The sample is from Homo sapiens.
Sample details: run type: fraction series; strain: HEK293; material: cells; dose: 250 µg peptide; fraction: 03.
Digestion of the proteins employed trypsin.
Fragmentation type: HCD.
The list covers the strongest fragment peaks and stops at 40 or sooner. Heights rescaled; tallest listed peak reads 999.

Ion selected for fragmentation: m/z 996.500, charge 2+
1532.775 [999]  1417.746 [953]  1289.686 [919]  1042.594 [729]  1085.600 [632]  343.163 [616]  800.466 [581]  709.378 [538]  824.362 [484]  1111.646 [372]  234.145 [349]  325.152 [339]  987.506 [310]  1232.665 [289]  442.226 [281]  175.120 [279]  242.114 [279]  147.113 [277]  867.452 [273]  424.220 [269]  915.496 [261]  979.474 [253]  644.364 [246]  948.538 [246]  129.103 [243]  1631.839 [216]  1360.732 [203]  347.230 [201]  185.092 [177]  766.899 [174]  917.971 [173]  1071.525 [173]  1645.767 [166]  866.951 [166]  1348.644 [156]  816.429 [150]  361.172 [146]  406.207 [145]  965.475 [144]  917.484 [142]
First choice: GTTTVDGAGFGIDRPAELSK
ID confidence: secure, 99%
Modifications: none
Chemical formula: C85H138N24O31
Backbone bonds with an ion: 15 of 19
From protein: SURP and G-patch domain-containing protein 1 (SUGP1, Q8IWZ8)
Protein positions: 595-614
Species: Homo sapiens
Observed mass: 1990.985 Da
What each peak is:
129.103  y1-H2O
147.113  y1
234.145  y2
242.114  b3-H2O
343.163  b4-H2O
347.230  y3
361.172  b4
442.226  b5-H2O
644.364  y6
709.378  y14^2
766.899  y15^2
800.466  y7
816.429  y16^2
866.951  y17^2
867.452  y17^2 iso1
915.496  y8
917.484  y18^2
987.506  p-H2O^2
1085.600  y10
1232.665  y11
1289.686  y12
1348.644  b14
1360.732  y13
1417.746  y14
1532.775  y15
1631.839  y16
1645.767  b17